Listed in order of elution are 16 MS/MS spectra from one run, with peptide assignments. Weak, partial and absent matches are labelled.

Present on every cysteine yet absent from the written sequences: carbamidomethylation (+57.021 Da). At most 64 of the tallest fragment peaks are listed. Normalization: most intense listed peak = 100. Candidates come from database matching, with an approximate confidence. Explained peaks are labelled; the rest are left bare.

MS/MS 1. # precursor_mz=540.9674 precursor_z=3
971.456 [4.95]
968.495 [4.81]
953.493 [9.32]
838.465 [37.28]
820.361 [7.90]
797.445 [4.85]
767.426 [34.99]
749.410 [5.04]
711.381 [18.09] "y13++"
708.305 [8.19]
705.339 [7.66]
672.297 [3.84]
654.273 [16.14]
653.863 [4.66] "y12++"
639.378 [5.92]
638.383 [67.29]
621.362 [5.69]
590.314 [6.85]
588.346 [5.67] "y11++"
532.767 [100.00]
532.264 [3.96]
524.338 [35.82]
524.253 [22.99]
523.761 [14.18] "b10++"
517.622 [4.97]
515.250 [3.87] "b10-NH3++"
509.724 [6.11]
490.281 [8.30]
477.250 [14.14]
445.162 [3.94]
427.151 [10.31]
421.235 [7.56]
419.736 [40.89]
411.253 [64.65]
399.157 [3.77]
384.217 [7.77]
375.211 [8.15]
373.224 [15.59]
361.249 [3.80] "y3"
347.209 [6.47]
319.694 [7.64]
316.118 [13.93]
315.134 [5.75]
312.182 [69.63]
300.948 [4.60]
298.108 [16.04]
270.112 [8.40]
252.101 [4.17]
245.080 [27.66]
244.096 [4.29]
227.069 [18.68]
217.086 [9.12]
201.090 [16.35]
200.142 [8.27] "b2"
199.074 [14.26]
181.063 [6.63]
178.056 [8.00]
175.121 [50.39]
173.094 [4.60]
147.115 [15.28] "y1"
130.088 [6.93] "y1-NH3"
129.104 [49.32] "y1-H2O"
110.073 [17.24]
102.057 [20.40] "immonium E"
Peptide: AKDMGTGKEQTITIK
Certainty: 90%
Modified residues: none; Species: Carnobacterium divergens; Measured neutral mass: 1619.880 Da

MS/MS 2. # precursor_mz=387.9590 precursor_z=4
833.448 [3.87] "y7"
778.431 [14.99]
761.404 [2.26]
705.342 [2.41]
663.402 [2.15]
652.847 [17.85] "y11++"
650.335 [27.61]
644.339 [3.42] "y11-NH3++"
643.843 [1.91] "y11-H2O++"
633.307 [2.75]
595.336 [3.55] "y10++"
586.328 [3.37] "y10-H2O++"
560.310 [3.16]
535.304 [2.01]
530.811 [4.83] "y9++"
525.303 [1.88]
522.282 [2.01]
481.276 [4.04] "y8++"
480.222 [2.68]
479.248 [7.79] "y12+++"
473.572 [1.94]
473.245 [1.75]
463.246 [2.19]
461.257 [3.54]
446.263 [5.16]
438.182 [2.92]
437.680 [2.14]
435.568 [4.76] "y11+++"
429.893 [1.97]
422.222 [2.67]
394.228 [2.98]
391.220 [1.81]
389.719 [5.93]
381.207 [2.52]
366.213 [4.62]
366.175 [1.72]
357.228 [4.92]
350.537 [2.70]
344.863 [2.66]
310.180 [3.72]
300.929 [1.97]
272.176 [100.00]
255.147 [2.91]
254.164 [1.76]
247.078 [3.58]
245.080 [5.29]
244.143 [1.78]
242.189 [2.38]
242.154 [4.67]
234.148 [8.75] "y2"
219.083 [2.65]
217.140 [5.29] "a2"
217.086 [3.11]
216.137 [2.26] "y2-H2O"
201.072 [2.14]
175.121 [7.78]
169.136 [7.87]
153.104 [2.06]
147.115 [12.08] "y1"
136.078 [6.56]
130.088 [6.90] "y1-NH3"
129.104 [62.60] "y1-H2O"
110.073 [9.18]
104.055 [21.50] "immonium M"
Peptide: LMDEVKKDENISK
Certainty: 99%
Modified residues: none; Species: Carnobacterium divergens; Measured neutral mass: 1547.807 Da

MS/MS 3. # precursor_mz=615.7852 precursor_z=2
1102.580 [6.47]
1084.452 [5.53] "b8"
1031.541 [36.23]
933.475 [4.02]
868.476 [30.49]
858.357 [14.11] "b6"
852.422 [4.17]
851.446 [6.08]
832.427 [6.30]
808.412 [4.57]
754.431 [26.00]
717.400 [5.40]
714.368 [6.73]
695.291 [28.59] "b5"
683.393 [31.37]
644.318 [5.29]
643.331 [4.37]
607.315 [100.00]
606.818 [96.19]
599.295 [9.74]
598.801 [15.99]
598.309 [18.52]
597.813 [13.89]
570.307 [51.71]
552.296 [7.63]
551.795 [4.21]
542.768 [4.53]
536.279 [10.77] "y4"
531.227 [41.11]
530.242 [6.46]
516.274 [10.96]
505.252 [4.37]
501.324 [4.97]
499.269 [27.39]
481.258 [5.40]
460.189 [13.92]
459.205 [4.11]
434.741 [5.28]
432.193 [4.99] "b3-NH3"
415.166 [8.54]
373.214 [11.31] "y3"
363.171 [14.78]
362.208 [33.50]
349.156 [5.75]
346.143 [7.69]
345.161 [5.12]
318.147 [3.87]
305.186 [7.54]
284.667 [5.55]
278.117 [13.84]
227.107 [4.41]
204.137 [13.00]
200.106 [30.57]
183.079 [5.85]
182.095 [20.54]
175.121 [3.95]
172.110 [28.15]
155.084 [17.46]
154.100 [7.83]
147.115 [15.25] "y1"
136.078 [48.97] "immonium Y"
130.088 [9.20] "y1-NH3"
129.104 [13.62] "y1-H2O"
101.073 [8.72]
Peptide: RYEMDYPEK
Certainty: 90%
Modified residues: none; Species: Carnobacterium divergens; Measured neutral mass: 1229.556 Da

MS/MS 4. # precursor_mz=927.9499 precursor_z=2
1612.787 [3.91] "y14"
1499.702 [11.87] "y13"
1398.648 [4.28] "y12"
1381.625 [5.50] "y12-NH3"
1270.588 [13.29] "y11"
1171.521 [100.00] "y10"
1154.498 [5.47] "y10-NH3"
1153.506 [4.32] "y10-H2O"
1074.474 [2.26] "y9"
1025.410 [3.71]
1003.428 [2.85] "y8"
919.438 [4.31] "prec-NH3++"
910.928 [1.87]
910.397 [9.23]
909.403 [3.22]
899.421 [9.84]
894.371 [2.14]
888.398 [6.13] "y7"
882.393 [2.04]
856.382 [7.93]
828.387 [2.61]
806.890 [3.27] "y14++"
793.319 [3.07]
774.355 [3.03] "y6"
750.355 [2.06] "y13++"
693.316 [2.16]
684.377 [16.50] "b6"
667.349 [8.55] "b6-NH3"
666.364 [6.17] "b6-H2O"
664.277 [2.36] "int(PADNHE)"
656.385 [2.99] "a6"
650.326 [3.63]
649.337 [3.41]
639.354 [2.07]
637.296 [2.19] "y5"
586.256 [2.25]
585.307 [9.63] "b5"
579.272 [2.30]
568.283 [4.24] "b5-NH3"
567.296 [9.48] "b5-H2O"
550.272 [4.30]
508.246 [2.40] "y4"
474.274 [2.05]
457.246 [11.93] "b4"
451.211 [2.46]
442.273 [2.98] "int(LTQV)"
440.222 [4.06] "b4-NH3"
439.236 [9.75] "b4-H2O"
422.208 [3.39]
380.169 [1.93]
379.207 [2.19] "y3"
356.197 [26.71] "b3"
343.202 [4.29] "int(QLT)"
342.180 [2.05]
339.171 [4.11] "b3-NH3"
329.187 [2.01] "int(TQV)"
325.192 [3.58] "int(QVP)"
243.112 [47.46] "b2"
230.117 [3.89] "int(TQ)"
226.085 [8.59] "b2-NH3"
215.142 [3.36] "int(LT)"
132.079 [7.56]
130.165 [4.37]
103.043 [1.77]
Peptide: NQLTQVPADNHEETMK
Certainty: 99%
Modified residues: none; Species: Carnobacterium divergens; Measured neutral mass: 1853.885 Da

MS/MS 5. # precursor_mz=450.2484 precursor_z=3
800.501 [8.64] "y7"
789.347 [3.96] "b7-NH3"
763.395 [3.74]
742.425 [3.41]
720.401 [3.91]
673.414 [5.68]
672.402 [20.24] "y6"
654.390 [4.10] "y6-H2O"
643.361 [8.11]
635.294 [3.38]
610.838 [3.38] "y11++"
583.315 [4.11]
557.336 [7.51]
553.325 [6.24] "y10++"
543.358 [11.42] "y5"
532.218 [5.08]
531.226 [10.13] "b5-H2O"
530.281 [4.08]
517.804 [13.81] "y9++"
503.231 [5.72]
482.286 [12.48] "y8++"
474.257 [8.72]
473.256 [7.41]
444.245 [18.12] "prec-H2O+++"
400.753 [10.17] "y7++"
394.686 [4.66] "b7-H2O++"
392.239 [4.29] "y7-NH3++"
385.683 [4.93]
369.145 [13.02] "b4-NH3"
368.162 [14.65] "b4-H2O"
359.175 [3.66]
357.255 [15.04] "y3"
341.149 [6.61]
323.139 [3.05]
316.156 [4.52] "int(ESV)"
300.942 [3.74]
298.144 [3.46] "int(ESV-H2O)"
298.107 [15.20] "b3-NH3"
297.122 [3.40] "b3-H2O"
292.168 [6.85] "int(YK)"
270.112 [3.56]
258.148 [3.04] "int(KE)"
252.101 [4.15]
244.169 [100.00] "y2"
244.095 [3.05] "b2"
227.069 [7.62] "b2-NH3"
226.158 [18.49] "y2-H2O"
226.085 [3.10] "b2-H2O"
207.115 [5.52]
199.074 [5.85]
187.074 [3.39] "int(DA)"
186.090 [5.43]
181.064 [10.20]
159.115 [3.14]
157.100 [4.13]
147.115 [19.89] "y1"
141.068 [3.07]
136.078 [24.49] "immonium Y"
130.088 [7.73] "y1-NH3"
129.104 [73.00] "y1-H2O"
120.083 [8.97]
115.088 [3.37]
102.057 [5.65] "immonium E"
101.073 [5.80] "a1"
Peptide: QDAAYKESVLPK
Certainty: 99%
Modified residues: none; Species: Carnobacterium divergens; Measured neutral mass: 1347.723 Da

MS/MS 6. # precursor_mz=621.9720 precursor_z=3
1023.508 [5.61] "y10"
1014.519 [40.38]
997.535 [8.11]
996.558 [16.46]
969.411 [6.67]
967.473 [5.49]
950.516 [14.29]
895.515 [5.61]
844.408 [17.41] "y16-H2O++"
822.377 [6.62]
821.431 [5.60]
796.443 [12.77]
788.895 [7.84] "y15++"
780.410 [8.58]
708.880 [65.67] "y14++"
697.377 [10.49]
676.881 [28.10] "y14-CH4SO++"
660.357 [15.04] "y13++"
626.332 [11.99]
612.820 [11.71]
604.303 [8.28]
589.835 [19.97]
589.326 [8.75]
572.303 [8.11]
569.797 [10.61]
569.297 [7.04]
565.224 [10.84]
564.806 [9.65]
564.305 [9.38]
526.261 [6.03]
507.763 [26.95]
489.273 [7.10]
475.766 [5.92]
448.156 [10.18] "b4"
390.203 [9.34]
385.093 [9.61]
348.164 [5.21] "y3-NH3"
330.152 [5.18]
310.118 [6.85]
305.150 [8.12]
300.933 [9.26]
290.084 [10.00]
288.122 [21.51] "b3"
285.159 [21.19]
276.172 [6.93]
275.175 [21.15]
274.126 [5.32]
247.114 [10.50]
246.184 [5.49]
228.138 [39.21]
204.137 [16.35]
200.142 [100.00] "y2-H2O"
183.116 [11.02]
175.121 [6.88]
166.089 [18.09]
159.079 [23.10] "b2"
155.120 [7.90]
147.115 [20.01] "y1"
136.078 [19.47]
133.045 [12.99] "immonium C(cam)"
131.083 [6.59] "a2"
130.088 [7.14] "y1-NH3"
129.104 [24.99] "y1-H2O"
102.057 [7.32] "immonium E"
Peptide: TGECPPAKGTNAALMM[+15.9949]AK
Certainty: 50%
Could also be: TGECPPAKGTNAALM[+15.9949]MAK, 40%
The site of the modification is ambiguous.
Measured neutral mass: 1862.894 Da
Looks chimeric with: NIGIM[+15.9949]AHVDAGK, 2+, precursor 621.33. Ions: y2 204.14, b2 228.14, y3 275.18, b3 285.16, y4 390.20, y5 489.27, y6 626.33, y7 697.38, b9 967.47, y10 1014.52

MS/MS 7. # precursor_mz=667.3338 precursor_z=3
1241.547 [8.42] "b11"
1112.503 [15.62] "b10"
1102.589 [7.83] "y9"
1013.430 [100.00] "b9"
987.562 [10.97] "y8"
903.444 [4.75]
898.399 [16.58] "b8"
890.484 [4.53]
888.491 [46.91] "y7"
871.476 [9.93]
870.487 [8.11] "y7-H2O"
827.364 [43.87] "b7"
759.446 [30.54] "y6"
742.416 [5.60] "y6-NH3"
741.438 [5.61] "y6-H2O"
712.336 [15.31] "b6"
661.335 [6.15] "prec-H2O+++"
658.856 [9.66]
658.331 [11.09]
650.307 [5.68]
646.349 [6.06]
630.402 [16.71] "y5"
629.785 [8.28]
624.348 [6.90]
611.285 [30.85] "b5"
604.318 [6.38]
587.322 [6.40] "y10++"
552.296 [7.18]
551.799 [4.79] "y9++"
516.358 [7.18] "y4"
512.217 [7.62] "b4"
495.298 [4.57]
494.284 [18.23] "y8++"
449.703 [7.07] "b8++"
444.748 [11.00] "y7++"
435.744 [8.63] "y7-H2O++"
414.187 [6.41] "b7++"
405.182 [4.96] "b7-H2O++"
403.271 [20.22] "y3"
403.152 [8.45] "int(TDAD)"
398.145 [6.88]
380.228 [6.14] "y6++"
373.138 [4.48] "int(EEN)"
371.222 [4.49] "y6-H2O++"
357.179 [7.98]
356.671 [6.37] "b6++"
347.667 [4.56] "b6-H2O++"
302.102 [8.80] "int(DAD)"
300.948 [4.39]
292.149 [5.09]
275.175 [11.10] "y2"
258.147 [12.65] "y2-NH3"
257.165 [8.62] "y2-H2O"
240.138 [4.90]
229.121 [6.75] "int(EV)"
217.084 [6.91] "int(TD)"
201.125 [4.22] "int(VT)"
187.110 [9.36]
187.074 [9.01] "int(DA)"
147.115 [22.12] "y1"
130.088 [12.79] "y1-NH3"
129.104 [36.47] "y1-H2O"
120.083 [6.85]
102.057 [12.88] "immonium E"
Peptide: [-17.0265]-QDREVTDADVEENIKQK
Certainty: 99%
Modified residues: cyclisation to pyroglutamate on the N-terminus; Species: Carnobacterium divergens; Measured neutral mass: 1998.980 Da

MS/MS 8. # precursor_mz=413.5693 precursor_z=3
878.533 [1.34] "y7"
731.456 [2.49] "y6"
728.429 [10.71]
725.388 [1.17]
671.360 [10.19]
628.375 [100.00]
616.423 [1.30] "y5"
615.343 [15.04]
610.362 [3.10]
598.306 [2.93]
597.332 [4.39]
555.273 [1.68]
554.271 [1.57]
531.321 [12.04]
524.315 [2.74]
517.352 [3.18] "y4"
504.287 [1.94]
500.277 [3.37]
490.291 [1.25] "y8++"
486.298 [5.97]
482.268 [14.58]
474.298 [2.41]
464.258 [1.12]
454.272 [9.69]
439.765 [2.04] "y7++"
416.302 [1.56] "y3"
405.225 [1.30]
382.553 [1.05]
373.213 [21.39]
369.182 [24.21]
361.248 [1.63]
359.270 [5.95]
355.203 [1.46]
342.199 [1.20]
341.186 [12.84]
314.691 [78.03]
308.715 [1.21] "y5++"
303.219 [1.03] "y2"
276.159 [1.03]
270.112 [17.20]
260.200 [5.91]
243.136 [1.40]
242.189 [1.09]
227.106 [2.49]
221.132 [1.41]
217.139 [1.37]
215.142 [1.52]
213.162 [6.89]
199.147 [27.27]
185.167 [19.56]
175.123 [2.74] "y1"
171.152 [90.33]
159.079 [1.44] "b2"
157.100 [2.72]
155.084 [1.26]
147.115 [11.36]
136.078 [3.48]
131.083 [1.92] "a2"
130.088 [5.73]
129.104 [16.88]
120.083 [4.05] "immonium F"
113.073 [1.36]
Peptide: GTTTFDVTLKR
Certainty: 90%
Modified residues: none; Measured neutral mass: 1237.686 Da
Looks chimeric with: VVPGDVLK, 2+, precursor 413.76. Ions: y1 147.12, b2 199.15, y2 260.20, y3 359.27, y4 474.30, y5 531.32, y6 628.38

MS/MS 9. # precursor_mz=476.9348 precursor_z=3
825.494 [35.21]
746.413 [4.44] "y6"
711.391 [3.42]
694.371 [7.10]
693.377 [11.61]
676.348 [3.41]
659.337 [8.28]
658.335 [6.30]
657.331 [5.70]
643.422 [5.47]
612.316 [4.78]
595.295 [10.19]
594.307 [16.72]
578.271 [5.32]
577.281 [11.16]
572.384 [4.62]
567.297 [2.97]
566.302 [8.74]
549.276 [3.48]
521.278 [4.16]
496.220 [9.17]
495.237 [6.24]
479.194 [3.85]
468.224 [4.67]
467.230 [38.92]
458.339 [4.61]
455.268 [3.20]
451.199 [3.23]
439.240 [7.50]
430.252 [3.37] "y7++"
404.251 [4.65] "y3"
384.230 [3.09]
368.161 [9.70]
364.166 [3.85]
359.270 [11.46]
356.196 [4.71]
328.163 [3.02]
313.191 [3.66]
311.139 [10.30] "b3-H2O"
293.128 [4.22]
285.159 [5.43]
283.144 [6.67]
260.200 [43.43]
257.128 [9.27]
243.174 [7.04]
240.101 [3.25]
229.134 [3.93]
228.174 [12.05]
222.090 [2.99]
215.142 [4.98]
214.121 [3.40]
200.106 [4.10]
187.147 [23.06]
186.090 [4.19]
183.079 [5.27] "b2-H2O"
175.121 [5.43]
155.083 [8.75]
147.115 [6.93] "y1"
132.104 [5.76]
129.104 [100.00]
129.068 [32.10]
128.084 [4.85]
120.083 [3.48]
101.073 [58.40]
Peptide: EAQQLLNDIKEK
Certainty: 90%
Modified residues: none; Species: Carnobacterium divergens; Measured neutral mass: 1427.783 Da

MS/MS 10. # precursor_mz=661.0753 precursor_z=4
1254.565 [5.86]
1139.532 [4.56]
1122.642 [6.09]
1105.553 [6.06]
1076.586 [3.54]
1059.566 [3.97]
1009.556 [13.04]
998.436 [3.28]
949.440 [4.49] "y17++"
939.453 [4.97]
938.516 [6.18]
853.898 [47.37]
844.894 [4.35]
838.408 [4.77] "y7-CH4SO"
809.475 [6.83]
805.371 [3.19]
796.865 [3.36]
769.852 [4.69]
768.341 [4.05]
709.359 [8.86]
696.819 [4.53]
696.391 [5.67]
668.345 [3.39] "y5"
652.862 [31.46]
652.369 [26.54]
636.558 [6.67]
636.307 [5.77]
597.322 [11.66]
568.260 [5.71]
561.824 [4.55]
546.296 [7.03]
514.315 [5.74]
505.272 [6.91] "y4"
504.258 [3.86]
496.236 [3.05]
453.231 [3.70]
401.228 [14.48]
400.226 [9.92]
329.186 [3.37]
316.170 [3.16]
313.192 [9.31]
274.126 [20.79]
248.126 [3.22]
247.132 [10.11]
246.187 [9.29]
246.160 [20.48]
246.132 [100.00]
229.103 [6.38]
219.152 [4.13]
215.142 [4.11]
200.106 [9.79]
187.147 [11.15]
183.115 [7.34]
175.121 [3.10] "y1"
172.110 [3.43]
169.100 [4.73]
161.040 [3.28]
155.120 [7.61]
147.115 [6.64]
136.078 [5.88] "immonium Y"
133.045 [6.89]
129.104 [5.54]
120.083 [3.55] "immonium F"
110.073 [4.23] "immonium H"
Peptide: VPEGFTISATSAHCPIASM[+15.9949]YDSKR
Certainty: 60%
Measured neutral mass: 2640.272 Da

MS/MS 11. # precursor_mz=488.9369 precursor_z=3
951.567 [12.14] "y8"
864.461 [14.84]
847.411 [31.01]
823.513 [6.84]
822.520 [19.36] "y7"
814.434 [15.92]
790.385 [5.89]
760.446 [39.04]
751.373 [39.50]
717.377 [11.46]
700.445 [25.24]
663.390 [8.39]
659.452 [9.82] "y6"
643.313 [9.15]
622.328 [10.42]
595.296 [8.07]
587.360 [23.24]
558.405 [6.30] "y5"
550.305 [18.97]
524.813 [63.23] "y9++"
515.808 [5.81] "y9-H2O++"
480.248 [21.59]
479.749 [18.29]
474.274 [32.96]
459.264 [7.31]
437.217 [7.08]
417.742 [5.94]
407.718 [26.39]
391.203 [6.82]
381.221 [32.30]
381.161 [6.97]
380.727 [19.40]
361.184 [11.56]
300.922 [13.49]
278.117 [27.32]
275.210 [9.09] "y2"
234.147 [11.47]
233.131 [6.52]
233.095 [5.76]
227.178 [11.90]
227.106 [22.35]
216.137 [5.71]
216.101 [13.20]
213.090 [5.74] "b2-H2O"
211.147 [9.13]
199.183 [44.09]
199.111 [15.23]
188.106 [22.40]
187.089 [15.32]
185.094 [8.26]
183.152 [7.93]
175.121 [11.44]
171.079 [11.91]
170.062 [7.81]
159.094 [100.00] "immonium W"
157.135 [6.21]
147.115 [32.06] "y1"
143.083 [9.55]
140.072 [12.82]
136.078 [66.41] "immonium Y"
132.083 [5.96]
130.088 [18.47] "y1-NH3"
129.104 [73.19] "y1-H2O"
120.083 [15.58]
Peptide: ETWPEYTGLIKK
Certainty: 99%
Modified residues: none; Species: Carnobacterium divergens; Measured neutral mass: 1463.789 Da
Looks chimeric with: KGFFDFSK, 2+, precursor 488.26. Ions: y2 234.15, y3 381.22, b5 595.30, y5 643.31, y6 790.39, y7 847.41

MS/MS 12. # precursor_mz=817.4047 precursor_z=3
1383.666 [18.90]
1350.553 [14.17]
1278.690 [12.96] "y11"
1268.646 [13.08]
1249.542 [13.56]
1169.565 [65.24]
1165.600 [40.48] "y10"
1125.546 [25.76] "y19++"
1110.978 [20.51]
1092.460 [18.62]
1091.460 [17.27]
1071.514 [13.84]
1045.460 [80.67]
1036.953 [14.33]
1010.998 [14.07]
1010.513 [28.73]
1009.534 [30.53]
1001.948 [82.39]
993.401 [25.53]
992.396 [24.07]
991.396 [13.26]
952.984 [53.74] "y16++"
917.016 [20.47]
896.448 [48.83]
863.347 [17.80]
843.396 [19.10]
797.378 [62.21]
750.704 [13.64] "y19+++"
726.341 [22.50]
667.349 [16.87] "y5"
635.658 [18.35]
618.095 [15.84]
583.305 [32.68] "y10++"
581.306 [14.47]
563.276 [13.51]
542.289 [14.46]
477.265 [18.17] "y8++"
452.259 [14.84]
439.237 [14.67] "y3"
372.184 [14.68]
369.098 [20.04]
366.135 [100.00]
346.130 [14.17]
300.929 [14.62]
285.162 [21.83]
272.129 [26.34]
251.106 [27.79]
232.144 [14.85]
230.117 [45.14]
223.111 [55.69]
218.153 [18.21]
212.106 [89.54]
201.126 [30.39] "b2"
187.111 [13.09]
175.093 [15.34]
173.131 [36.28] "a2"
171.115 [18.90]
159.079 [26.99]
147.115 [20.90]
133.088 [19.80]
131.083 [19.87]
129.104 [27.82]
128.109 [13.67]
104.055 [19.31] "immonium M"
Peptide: VTTEDPMNHFLPDTGKIDTYR
Certainty: 90%
Modified residues: none; Measured neutral mass: 2449.192 Da

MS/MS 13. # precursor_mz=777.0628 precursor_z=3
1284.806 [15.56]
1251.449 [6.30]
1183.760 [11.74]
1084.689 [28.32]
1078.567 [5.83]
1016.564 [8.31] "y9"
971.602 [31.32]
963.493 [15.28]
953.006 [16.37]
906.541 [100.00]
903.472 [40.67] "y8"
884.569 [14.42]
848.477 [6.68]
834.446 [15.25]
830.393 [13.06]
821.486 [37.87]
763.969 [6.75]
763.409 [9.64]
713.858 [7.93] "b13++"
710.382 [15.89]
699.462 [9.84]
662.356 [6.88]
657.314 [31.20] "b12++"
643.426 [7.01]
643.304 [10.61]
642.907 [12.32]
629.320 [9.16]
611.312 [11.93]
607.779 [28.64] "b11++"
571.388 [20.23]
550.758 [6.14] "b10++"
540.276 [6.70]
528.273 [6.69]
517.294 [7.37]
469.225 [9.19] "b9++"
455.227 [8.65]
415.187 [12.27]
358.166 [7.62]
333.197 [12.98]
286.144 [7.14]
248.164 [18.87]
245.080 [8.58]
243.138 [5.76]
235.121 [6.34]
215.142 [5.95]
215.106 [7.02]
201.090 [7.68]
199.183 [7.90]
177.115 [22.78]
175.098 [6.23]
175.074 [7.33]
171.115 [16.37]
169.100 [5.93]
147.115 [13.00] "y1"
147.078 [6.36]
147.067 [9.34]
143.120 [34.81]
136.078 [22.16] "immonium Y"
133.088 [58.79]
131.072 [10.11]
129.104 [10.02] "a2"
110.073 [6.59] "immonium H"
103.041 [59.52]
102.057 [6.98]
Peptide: VGYHSAQGHYNVIPDLTCLGK
Certainty: 90%
Modified residues: only the fixed ones; Species: Carnobacterium divergens; Measured neutral mass: 2328.167 Da

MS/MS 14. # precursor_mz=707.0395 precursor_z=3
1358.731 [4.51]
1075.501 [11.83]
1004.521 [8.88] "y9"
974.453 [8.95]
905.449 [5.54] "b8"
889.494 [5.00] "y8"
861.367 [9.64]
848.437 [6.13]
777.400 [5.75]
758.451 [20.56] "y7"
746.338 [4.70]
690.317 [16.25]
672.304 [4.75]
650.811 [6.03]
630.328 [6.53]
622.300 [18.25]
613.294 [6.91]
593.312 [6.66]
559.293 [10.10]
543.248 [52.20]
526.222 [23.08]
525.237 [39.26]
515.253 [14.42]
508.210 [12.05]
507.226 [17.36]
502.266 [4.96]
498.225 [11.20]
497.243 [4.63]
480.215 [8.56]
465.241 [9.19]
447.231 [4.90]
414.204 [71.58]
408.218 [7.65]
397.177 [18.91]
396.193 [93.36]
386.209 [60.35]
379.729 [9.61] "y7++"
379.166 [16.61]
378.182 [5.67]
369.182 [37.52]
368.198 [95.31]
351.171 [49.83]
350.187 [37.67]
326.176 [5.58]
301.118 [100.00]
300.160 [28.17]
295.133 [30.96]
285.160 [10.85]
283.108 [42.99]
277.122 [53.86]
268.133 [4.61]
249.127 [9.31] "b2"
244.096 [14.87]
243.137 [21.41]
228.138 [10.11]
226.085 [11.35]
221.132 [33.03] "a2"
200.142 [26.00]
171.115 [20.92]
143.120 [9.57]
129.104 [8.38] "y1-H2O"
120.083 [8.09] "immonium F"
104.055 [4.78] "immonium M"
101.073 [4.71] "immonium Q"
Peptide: TFQDGKVEPIDMPTSNVLK
Certainty: 90%
Modified residues: none; Species: Carnobacterium divergens; Measured neutral mass: 2118.097 Da

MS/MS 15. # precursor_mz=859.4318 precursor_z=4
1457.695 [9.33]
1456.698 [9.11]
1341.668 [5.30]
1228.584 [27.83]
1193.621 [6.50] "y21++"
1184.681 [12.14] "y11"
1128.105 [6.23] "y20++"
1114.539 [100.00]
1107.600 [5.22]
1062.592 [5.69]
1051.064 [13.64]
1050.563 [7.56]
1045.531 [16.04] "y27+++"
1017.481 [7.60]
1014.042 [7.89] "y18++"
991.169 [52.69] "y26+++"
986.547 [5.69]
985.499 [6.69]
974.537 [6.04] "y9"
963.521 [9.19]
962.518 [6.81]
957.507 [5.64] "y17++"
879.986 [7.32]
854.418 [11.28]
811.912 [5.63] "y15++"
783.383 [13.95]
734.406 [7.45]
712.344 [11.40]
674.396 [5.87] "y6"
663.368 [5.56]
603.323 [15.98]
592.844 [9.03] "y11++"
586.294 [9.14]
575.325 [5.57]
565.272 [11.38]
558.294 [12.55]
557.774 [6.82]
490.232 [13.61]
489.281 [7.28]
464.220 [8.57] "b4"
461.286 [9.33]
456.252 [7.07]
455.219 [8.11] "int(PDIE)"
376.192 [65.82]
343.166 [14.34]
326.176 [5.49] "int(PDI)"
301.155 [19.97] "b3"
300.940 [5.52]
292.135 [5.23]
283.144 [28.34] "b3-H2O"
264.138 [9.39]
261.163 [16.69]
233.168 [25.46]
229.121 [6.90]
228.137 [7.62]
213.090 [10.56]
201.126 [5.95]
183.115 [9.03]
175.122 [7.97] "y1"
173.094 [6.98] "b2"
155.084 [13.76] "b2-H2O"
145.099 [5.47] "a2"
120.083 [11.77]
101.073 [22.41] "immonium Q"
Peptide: ATQYPDIEMMDILYKDADHPLSNVIVATDR
Certainty: 90%
Modified residues: none; Species: Carnobacterium divergens; Measured neutral mass: 3433.698 Da
Looks chimeric with: IFDLNPYAAFGMTEK, 2+, precursor 858.93. Ions: b2 261.16, b3 376.19, b4 489.28, y5 565.27, b5 603.32, y6 712.34, y7 783.38, y8 854.42, y9 1017.48, y10 1114.54, y11 1228.58, y12 1341.67, y13 1456.70

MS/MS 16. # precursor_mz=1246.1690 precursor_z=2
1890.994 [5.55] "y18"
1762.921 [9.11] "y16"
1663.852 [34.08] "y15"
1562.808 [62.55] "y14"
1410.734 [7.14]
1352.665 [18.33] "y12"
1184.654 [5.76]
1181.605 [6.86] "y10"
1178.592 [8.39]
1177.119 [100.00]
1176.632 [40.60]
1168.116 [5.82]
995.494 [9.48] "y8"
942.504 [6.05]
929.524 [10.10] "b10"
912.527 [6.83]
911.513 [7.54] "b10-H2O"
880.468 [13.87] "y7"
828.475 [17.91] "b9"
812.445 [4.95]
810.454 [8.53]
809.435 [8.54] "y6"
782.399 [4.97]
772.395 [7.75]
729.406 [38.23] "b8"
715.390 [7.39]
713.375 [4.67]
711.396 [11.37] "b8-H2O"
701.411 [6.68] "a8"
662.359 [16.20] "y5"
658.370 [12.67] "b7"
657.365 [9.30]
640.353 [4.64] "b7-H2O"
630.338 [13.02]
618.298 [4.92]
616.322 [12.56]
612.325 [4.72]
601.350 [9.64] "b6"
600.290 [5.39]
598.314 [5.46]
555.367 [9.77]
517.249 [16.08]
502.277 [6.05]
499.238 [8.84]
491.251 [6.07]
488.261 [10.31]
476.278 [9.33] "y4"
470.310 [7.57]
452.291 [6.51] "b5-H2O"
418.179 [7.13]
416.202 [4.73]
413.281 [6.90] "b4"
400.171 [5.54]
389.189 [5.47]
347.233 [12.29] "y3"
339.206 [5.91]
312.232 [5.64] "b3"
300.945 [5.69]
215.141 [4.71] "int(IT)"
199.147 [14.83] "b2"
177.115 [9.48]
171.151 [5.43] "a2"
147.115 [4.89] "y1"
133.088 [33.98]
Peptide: VVITGMGAVTPIGNSVDAFWESLK
Certainty: 99%
Modified residues: none; Species: Carnobacterium divergens; Measured neutral mass: 2490.323 Da

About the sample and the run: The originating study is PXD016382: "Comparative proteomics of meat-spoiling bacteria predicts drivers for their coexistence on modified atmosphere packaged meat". Conditions of this sample: material: bacterial cells; medium: meat simulation medium; time: exponential growth phase. The protease used was trypsin. Note that the data were acquired on Q Exactive HF-X with HCD fragmentation.